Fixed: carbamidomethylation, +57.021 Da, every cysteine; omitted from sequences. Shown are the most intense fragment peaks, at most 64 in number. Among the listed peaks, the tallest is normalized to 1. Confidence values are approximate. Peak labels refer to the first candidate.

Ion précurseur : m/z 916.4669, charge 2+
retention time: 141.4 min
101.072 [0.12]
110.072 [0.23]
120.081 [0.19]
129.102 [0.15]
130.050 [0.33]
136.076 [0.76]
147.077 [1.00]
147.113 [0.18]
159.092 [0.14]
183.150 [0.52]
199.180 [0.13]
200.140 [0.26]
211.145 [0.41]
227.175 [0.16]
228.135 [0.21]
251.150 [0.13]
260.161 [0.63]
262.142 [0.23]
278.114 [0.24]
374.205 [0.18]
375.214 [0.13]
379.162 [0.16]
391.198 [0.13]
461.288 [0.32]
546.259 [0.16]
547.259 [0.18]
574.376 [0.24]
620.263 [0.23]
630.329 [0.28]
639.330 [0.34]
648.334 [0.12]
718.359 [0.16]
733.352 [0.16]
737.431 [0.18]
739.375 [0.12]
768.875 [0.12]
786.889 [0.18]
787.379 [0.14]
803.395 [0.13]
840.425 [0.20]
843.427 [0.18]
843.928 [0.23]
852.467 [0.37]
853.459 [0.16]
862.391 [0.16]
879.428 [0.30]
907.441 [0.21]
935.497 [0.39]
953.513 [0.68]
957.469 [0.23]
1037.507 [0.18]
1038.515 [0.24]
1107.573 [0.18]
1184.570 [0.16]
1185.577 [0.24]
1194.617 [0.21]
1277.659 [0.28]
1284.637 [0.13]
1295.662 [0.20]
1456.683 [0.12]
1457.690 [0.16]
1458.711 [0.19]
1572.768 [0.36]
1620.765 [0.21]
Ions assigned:
m/z 147.077: y1
m/z 260.161: y2
m/z 374.205: y3
m/z 879.428: y8
m/z 211.145: b2
m/z 461.288: b4
m/z 574.376: b5
m/z 737.431: b6
m/z 852.467: b7
m/z 953.513: b8
m/z 1107.573: b10
m/z 1194.617: b11
m/z 1295.662: b12
m/z 648.334: b12 2+
m/z 1458.711: b13
m/z 1572.768: b14
m/z 786.889: b14 2+
m/z 843.427: b15 2+
m/z 130.050: y1-NH3
m/z 862.391: y8-NH3
m/z 935.497: b8-H2O
m/z 1277.659: b12-H2O
m/z 639.330: b12-H2O 2+
m/z 183.150: a2
m/z 200.140: internal NL-CO
m/z 228.135: internal NL
m/z 251.150: internal LH
m/z 278.114: internal YN
m/z 379.162: internal TYN
m/z 391.198: internal YNL
m/z 739.375: internal PLHLYD
m/z 101.072: Q immonium
m/z 110.072: H immonium
m/z 136.076: Y immonium
m/z 843.928: b15 2+ isotope
Top hit: LPLHLYDTPGSTYNLQ
Confidence in the match: 99%
Modifications: none
Elemental formula: C84H126N20O26
Theoretical neutral mass: 1830.9152 Da
Matched intensity: 67%
Backbone bonds with an ion: 12 of 15
Precursor neutral mass: 1830.919 Da
Specificity: one end was not made by the enzyme
Stretches of unproven order: L1-P2, L3-H4, P9-G10

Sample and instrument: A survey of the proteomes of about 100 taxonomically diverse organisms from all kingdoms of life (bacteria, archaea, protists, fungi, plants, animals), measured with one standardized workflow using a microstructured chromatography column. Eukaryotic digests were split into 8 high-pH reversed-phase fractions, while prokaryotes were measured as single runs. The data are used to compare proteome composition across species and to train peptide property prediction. Sample conditions: organism: Gallus gallus; fraction: high-pH fraction 7. The protease used was trypsin. Which instrument and fragmentation? Q Exactive and HCD.